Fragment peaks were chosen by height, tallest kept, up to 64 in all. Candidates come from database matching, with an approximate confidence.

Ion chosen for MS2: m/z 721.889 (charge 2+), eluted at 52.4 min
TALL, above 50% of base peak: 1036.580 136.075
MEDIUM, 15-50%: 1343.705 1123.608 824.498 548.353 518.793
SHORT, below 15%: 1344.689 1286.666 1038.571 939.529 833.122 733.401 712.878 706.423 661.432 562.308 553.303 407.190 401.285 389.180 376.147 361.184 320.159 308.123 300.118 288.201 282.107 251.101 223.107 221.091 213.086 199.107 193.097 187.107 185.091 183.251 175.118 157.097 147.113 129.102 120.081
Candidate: VGYSPDYIFLLR 99%
Molecular formula: C70H103N15O18 | Bonds covered: 10 of 11 | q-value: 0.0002 | Stretches of unproven order: V1-G2
Explained peaks: 1036.58: y8, 136.08: immonium Y, 1123.61: y9, 518.79: y8²⁺, 824.50: y6, 548.35: y4, 320.16: b3, 407.19: b4, 661.43: y5, 939.53: y7, 308.12: GYS internal, 157.10: b2, 562.31: y9²⁺, 213.09: PD internal, 223.11: YS-CO internal, 251.10: YS internal, 120.08: immonium F, 175.12: y1, 389.18: b4-H2O, 185.09: SP internal, 221.09: GY internal, 129.10: a2, 712.88: parent-H2O²⁺, 288.20: y2, 193.10: GY-CO internal, 300.12: SPD internal, 376.15: PDY internal, 1286.67: y10, 401.29: y3, 553.30: y9-H2O²⁺, 282.11: SPD-H2O internal

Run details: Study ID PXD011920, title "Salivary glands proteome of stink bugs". The sample: material: salivary glands (mature females); extract: soluble protein, trypsin digest. Proteolytic enzyme: trypsin. Note that the instrument was Q Exactive Plus.